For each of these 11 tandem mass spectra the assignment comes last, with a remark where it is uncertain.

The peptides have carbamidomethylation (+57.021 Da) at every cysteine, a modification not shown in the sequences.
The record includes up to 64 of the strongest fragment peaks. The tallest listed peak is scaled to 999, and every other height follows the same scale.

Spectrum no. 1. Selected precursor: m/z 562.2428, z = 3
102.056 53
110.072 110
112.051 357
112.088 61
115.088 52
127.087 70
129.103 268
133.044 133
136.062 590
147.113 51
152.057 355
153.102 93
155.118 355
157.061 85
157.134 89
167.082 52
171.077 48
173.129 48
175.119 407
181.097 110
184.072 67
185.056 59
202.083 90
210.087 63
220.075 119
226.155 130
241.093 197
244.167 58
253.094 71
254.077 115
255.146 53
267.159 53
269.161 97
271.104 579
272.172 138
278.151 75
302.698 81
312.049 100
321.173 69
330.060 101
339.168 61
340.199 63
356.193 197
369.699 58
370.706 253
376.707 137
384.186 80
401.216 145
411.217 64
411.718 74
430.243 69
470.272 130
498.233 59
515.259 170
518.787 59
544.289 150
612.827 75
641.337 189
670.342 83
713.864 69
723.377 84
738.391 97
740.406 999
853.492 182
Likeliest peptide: CSDTSGLNRGS(ph)PTPR (confidence 90%)
Modified residues: phosphorylation on S11
Precursor mass error: +1.8 ppm
Peak identities:
y1+: 175.119
y2+: 272.172
y4+: 470.272
y2-NH3+: 255.146
y3-NH3+: 356.193
y7-H3PO4++: 376.707
y10-H3PO4++: 518.787
y12-H3PO4++: 612.827
y13-H3PO4++: 670.342
y14-H3PO4++: 713.864
a1+: 133.044
a2+: 220.075
R-NH3 immonium: 112.088

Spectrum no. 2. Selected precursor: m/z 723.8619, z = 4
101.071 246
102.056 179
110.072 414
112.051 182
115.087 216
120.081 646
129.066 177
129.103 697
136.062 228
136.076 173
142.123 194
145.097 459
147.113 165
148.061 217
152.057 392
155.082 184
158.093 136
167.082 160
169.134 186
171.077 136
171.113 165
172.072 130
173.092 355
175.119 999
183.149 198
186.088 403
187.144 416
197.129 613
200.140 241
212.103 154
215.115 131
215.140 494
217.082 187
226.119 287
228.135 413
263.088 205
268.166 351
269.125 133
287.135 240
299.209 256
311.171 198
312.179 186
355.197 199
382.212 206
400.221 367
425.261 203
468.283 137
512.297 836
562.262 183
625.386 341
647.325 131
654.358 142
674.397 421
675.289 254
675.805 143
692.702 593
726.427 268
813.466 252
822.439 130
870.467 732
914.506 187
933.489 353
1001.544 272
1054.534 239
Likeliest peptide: no confident match

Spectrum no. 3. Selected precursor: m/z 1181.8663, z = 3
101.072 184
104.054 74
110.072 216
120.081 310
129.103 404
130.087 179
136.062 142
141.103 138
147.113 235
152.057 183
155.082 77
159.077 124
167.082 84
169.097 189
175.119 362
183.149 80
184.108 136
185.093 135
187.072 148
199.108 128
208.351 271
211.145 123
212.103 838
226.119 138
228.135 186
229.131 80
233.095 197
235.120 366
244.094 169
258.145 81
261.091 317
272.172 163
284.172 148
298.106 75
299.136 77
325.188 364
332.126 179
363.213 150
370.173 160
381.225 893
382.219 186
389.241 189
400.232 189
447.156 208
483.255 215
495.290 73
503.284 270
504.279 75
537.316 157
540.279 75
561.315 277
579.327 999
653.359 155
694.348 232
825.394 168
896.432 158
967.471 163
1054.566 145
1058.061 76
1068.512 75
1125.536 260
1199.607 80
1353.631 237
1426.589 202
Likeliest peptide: unassigned

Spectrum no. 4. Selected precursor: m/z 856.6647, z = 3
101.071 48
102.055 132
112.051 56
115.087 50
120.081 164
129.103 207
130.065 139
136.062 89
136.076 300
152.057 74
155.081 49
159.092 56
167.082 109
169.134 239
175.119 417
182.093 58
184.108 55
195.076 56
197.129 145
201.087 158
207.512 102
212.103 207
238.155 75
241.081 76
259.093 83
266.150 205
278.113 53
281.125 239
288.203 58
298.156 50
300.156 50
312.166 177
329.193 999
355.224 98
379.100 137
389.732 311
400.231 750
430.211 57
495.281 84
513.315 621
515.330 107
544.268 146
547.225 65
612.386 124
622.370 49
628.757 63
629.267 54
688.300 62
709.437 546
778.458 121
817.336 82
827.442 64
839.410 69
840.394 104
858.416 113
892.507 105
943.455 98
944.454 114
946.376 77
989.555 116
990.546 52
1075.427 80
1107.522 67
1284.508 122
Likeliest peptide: KWDEEEEES(ph)S(ph)APNS(ph)PVLAPGR isolated at M+1 (confidence 99%)
Modified residues: phosphorylation on S9, phosphorylation on S10 and phosphorylation on S14
Peak identities:
y1+: 175.119
y3+: 329.193
y4+: 400.231
y5+: 513.315
y6+: 612.386
y7+: 709.437
y7++: 355.224
y10++: 544.268
b3+: 430.211
b5+: 688.300
b6+: 817.336
b7+: 946.376
b8+: 1075.427
y3-NH3+: 312.166
y8-H3PO4+: 778.458
y8-H2O+: 858.416
y8-H3PO4++: 389.732
y9-H3PO4+: 892.507
y10-H3PO4+: 989.555
y10-H3PO4++: 495.281
b2-NH3+: 298.156
internal-PG: 155.081
internal-PV-CO: 169.134
internal-PN-CO: 184.108
internal-PV: 197.129
internal-PN: 212.103
internal-EE-H2O: 241.081
internal-EE: 259.093
internal-PNS(ph): 379.100
E immonium: 102.055
W immonium: 159.092
y10-H3PO4+ 13C: 990.546

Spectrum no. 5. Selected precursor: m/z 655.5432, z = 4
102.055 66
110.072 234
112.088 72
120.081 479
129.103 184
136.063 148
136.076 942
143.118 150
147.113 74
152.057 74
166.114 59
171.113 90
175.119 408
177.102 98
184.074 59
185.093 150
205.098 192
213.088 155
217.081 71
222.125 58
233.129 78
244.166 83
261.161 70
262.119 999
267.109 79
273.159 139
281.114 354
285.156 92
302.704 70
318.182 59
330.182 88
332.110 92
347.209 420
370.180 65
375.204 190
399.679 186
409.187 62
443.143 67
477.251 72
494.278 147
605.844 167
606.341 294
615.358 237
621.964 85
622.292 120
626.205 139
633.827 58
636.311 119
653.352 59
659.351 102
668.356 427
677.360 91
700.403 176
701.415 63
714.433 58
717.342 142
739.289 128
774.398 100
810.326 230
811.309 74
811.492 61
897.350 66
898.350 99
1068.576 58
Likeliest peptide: no reliable match

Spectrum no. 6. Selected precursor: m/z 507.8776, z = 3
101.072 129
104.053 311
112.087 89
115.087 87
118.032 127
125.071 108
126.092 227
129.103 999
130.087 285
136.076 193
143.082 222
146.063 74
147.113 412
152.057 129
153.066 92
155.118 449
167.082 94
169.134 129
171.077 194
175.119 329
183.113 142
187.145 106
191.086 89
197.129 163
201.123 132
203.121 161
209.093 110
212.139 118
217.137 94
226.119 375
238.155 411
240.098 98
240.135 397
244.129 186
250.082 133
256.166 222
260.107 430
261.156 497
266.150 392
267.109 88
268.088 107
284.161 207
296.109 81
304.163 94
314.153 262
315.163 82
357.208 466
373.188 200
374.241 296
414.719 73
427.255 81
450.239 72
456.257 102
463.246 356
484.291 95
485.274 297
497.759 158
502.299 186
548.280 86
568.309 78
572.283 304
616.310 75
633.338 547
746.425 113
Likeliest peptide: S(ph)LMSPDIARS(ph)ER (confidence 80%); else SLMS(ph)PDIARS(ph)ER (confidence 15%)
Peak identities, taking the likeliest candidate:
y1+: 175.119
y2+: 304.163
y3-H3PO4+: 373.188
y6-H3PO4++: 357.208
y7-H3PO4++: 414.719
y8-H3PO4++: 463.246
y10-H3PO4++: 572.283
b2-H3PO4+: 183.113
b3-H3PO4+: 314.153
M immonium: 104.053
R-NH3 immonium: 112.087
b3-H3PO4+ 13C: 315.163

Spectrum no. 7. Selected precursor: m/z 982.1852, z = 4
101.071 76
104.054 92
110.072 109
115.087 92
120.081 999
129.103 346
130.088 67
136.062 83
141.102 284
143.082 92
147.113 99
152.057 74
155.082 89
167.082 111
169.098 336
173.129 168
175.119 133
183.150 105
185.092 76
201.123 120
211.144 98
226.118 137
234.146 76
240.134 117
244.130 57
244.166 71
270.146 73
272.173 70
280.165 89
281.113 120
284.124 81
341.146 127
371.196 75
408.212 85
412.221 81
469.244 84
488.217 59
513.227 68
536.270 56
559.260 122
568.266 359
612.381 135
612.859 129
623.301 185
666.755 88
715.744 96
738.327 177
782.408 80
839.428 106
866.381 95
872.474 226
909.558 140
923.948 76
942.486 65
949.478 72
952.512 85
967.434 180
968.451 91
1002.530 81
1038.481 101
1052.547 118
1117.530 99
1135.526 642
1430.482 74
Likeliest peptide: unassigned

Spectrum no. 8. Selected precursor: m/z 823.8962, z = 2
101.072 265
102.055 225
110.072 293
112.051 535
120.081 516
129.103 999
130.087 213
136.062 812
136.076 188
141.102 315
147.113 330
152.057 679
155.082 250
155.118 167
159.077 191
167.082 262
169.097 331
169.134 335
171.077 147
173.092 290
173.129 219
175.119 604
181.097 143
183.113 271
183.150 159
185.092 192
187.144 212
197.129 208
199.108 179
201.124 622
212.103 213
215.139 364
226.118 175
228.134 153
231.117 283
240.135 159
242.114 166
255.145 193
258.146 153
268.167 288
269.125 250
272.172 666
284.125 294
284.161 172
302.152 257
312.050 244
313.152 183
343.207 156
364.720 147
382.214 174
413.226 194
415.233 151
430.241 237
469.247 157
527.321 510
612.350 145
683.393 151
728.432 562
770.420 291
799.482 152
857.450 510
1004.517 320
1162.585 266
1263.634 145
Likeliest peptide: ATLTGTFSSAS(ph)ISAPR (confidence 90%)
Modified residues: phosphorylation on S11
Precursor mass error: +4.0 ppm
Peak identities:
y1+: 175.119
y2+: 272.172
y3+: 343.207
y4+: 430.241
b2+: 173.092
y2-NH3+: 255.145
y6-H3PO4+: 612.350
y8-H3PO4+: 770.420
y9-H3PO4+: 857.450
y10-H3PO4+: 1004.517
y12-H3PO4+: 1162.585
y13-H3PO4+: 1263.634
b2-H2O+: 155.082
b3-H2O+: 268.167
F immonium: 120.081

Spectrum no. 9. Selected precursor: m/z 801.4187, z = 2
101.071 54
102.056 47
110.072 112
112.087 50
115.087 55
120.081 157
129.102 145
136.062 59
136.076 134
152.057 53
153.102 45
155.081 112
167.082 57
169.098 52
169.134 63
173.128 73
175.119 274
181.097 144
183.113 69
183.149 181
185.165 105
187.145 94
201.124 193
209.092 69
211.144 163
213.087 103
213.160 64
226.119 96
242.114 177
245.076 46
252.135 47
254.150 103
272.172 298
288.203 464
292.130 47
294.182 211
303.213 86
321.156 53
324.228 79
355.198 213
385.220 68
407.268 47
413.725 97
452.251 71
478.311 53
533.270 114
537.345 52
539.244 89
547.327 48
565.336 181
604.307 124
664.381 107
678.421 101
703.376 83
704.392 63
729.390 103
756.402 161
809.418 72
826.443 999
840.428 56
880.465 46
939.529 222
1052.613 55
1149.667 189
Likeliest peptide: LSAT(ph)PILPPQTDLR (confidence 95%)
Modified residues: phosphorylation on T4
Precursor mass error: +0.2 ppm
Peak identities:
y1+: 175.119
y2+: 288.203
y6+: 729.390
y7+: 826.443
y7++: 413.725
y8+: 939.529
y9+: 1052.613
y10+: 1149.667
b2+: 201.124
y3-H2O+: 385.220
y7-NH3+: 809.418
b2-H2O+: 183.113
b3-H2O+: 254.150
b4-H3PO4+: 355.198
b5-H3PO4+: 452.251
b6-H3PO4+: 565.336
b7-H3PO4+: 678.421
a2+: 173.128
internal-PI-CO: 183.149
internal-PI: 211.144
internal-PQ: 226.119
internal-PIL: 324.228
internal-PPQTD: 539.244
Q immonium: 101.071
R-NH3 immonium: 112.087

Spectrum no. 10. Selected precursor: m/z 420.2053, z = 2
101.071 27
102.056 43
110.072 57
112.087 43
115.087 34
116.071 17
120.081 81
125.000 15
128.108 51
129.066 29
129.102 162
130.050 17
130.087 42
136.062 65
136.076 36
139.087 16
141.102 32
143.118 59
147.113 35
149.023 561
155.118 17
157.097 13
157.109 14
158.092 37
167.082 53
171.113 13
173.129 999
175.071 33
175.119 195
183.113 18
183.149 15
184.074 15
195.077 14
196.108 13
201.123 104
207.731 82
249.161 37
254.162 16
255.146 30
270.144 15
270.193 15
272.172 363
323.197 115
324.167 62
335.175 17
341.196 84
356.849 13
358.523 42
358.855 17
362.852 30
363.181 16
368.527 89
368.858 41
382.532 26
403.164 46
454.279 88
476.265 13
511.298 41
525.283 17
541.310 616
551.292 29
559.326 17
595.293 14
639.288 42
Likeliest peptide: VTSLS(ph)PR (confidence 95%)
Modified residues: phosphorylation on S5
Precursor mass error: +1.3 ppm
Peak identities:
y1+: 175.119
y2+: 272.172
y5+: 639.288
b2+: 201.123
y1-H2O+: 157.109
y1-NH3+: 158.092
y2-H2O+: 254.162
y2-NH3+: 255.146
y3-H3PO4+: 341.196
y4-H3PO4+: 454.279
y5-H3PO4+: 541.310
b2-H2O+: 183.113
b3-H2O+: 270.144
a2+: 173.129
R-NH3 immonium: 112.087

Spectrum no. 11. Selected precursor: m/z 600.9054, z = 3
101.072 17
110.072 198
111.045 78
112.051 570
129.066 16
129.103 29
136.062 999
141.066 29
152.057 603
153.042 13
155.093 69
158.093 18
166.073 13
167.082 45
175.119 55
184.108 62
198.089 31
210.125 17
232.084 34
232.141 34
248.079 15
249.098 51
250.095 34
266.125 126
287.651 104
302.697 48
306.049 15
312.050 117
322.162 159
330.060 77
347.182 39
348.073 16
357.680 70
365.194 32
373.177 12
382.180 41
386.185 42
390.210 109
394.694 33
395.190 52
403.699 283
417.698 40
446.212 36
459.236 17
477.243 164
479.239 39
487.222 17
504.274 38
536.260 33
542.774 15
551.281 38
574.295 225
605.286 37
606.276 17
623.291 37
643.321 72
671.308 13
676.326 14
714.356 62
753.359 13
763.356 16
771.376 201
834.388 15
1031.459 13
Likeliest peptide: HQVNGSAS(ph)AGAS(ph)PSGTGR (confidence 85%); else HQVNGS(ph)ASAGAS(ph)PSGTGR (confidence 10%)
Modified residues: phosphorylation on S8 and phosphorylation on S12
Precursor mass error: -2.5 ppm
Peak identities, taking the likeliest candidate:
y1+: 175.119
y2+: 232.141
y4+: 390.210
y5+: 477.243
y6+: 574.295
y6++: 287.651
b2+: 266.125
b3+: 365.194
b4+: 479.239
b5+: 536.260
b6+: 623.291
y1-NH3+: 158.093
y5-H2O+: 459.236
y7-H3PO4+: 643.321
y7-H3PO4++: 322.162
y8-H3PO4+: 714.356
y8-H3PO4++: 357.680
y9-H3PO4+: 771.376
b2-NH3+: 249.098
b3-H2O+: 347.182
b6-H2O+: 605.286
b7-H2O+: 676.326
b8-H3PO4+: 763.356
b8-H3PO4++: 382.180
b9-H3PO4+: 834.388
b9-H3PO4++: 417.698
b10-H3PO4++: 446.212
Q immonium: 101.072
H immonium: 110.072

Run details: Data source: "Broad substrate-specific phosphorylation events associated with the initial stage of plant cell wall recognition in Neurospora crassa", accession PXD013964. The material is from Neurospora crassa. The peptides were measured on Q Exactive.